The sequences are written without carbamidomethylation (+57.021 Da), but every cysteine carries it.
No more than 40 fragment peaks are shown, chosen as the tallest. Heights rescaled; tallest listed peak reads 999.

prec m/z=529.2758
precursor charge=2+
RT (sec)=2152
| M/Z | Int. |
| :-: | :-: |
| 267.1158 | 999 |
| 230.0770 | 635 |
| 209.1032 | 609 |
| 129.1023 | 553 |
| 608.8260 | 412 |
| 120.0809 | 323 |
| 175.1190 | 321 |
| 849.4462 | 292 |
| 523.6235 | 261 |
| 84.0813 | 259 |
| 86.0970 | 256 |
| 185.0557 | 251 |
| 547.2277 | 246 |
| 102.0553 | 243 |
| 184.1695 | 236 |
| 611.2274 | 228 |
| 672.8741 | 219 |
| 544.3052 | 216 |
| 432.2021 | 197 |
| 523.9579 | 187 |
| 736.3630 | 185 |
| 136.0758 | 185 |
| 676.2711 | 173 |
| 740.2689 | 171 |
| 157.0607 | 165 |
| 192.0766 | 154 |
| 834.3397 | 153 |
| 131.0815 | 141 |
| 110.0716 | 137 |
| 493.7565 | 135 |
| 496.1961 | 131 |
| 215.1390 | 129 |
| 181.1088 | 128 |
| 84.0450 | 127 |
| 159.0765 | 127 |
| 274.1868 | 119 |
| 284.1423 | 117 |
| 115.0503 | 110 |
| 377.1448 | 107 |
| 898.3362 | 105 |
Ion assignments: b2 209.1032 | immonium F 120.0809 | y1 175.1190 | y7 849.4462 | immonium L/I 86.0970 | immonium E 102.0553 | y6 736.3630 | immonium H 110.0716 | y8 2+ 493.7565 | a2 181.1088 | immonium E-H2O 84.0450 | y2 274.1868
Possible peptides:
1. AHLEFGEVR | 99%
Mods: none | Chemical formula: C47H72N14O14 | Calculated monoisotopic mass: 1056.5352 Da | Error: +1.7 ppm | Protein match: Ferredoxin thioredoxin reductase alpha chain domain-containing protein (Esi_0021_0098, D7FQX7) | Position in protein: 160-168 | Taxon: Ectocarpus siliculosus | Observed mass: 1056.537 Da | Order taken from the database: E4-E7

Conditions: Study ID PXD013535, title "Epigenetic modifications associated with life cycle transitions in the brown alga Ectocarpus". Sample: Ectocarpus siliculosus. Experimental condition: strain: Ec32; material: histones from isolated nuclei; extract: acid-extracted histones, SDS-PAGE gel band, protease digest. Digest: trypsin. The measurements used Q Exactive HF-X as the mass spectrometer and HCD for fragmentation.